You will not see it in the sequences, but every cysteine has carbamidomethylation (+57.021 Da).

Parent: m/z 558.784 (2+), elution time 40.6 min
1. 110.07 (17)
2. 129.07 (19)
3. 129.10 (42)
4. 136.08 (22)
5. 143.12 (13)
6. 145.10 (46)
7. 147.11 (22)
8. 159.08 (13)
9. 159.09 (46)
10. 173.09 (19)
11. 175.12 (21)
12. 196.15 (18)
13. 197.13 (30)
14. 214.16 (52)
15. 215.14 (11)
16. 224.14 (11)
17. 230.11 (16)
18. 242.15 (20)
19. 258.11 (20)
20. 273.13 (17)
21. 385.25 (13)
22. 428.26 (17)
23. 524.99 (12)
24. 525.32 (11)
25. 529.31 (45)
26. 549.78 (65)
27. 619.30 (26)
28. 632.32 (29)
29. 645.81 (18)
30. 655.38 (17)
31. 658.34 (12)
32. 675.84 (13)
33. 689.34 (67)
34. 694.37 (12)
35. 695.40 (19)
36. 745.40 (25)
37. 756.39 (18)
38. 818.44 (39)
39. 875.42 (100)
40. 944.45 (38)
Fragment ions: y1 +R 175.12 | y3 +PI 385.25 | y5 +GS 529.31 | y6 +C 689.34 | y7 +W 875.42 | b2 +QI 242.15 | b2-H2O 224.14 | a2 214.16 | precursor-H2O 2+ 549.78 | imm(W) 159.09
Ranked matches:
  QIWCGSPIR, 99%
Mods: only the fixed ones
Molecular formula: C49H77N15O13S
Theoretical neutral mass: 1115.5546 Da
From protein: Ribosomal oxygenase 2 (Riox2, Q8CD15)
Precursor neutral mass: 1115.553 Da

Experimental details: Sampled organism(s): Mus musculus. Sample conditions: material: primary myoblasts; genotype: floxed control (Tnf flox); time: 2 days differentiation; extract: nuclear protein fraction. Proteins were digested with trypsin. Data were collected with HCD fragmentation on Orbitrap Exploris 480.